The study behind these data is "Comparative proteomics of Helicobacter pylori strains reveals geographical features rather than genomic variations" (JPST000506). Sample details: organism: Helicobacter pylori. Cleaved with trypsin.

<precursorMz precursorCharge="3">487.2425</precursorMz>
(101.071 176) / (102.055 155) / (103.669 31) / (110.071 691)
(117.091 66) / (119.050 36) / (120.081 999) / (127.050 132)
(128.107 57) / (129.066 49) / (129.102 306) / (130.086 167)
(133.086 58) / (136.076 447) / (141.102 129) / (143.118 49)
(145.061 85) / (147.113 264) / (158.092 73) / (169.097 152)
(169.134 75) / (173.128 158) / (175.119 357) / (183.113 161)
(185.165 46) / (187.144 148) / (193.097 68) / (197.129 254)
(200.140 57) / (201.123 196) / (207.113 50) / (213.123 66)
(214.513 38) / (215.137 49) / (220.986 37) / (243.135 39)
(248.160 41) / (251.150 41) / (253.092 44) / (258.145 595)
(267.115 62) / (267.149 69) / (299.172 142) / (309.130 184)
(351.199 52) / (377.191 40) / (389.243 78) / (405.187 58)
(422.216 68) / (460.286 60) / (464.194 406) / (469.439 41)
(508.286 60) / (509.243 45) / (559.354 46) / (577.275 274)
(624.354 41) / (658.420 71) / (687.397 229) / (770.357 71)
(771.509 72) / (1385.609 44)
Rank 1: NH(cam)LSFNLLC(cam)ER - 40% or (cam)-NHLSFNLLC(cam)ER - 30%
Fragment assignments, assuming the first:
(101.071 176) (?) / (102.055 155) (imm(E)) / (103.669 31) (?) / (110.071 691) (imm(H))
(117.091 66) (?) / (119.050 36) (?) / (120.081 999) (imm(F)) / (127.050 132) (?)
(128.107 57) (?) / (129.066 49) (?) / (129.102 306) (?) / (130.086 167) (?)
(133.086 58) (?) / (136.076 447) (?) / (141.102 129) (?) / (143.118 49) (?)
(145.061 85) (?) / (147.113 264) (?) / (158.092 73) (y1-NH3) / (169.097 152) (?)
(169.134 75) (?) / (173.128 158) (?) / (175.119 357) (y1) / (183.113 161) (?)
(185.165 46) (?) / (187.144 148) (?) / (193.097 68) (?) / (197.129 254) (?)
(200.140 57) (?) / (201.123 196) (?) / (207.113 50) (?) / (213.123 66) (?)
(214.513 38) (?) / (215.137 49) (?) / (220.986 37) (?) / (243.135 39) (?)
(248.160 41) (?) / (251.150 41) (?) / (253.092 44) (?) / (258.145 595) (?)
(267.115 62) (?) / (267.149 69) (?) / (299.172 142) (?) / (309.130 184) (b2)
(351.199 52) (?) / (377.191 40) (?) / (389.243 78) (?) / (405.187 58) (b3-NH3)
(422.216 68) (b3) / (460.286 60) (?) / (464.194 406) (y3) / (469.439 41) (?)
(508.286 60) (?) / (509.243 45) (b4) / (559.354 46) (?) / (577.275 274) (y4)
(624.354 41) (?) / (658.420 71) (?) / (687.397 229) (?) / (770.357 71) (b6)
(771.509 72) (?) / (1385.609 44) (?)